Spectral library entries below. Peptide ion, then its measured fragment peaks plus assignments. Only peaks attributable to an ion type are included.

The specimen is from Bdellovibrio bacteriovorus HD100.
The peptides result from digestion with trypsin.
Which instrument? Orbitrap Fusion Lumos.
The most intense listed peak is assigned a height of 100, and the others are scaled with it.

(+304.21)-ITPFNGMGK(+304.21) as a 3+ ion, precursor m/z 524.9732
#1 [217.133,6] PF-CO internal
#2 [226.163,1] y1^2
#3 [245.128,2] PF internal
#4 [303.113,2] NGM internal
#5 [305.214,10] tag ion
#6 [320.195,2] y3^2
#7 [359.171,8] PFN internal
#8 [390.303,11] a1
#9 [416.190,5] PFNG internal
#10 [418.298,35] b1
#11 [451.319,15] y1
#12 [501.335,25] b2-H2O
#13 [508.341,100] y2
#14 [519.345,75] b2
#15 [588.407,2] a3
#16 [639.382,9] y3
#17 [696.402,13] y4
#18 [735.470,9] a4
#19 [763.466,16] b4
#20 [793.418,2] y5-NH3
#21 [810.446,4] y5
#22 [877.509,3] b5
#23 [906.538,1] a6
#24 [916.523,1] b6-H2O
#25 [934.531,11] b6
Certainty: 99%

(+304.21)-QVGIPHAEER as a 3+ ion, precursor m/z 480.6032
#1 [304.161,18] y2
#2 [305.214,6] tag ion
#3 [321.154,45] y5^2
#4 [369.680,28] y6^2
#5 [405.279,6] a1
#6 [433.273,54] b1
#7 [459.782,7] b6-H2O^2
#8 [504.241,44] y4
#9 [504.346,4] a2
#10 [532.342,16] b2
#11 [589.363,100] b3
#12 [624.273,3] y5-NH3
#13 [641.300,26] y5
#14 [674.453,13] a4
#15 [702.447,20] b4
#16 [738.353,65] y6
#17 [908.458,6] y8
#18 [1007.530,4] y9
Certainty: 99%

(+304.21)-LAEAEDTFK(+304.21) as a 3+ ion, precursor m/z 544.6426
#1 [120.081,24] F immonium
#2 [201.087,9] AE internal
#3 [217.081,4] DT internal
#4 [227.066,4] ED-H2O internal
#5 [245.077,4] ED internal
#6 [299.698,5] y2^2
#7 [305.214,14] tag ion
#8 [316.115,5] AED internal
#9 [390.303,8] a1
#10 [418.299,27] b1
#11 [451.320,100] y1
#12 [489.335,34] b2
#13 [580.378,3] y2-H2O
#14 [590.383,7] a3
#15 [598.388,44] y2
#16 [618.378,76] b3
#17 [661.421,3] a4
#18 [671.406,3] b4-H2O
#19 [689.415,42] b4
#20 [699.436,11] y3
#21 [790.465,3] a5
#22 [796.454,3] y4-H2O
#23 [814.460,6] y4
#24 [818.459,12] b5
#25 [915.474,1] b6-H2O
#26 [933.485,14] b6
#27 [1016.525,5] b7-H2O
Certainty: 99%

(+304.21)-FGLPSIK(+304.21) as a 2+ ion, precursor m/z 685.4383
#1 [305.214,13] tag ion
#2 [424.288,10] a1
#3 [451.319,37] y1
#4 [452.283,22] b1
#5 [509.304,42] b2
#6 [564.403,12] y2
#7 [594.393,32] a3
#8 [622.388,60] b3
#9 [651.435,6] y3
#10 [730.479,3] y4-H2O
#11 [748.488,100] y4
#12 [788.462,4] b5-H2O
#13 [806.473,12] b5
#14 [861.574,6] y5
#15 [891.563,5] a6
#16 [901.546,3] b6-H2O
#17 [918.593,15] y6
#18 [919.555,10] b6
Certainty: 99%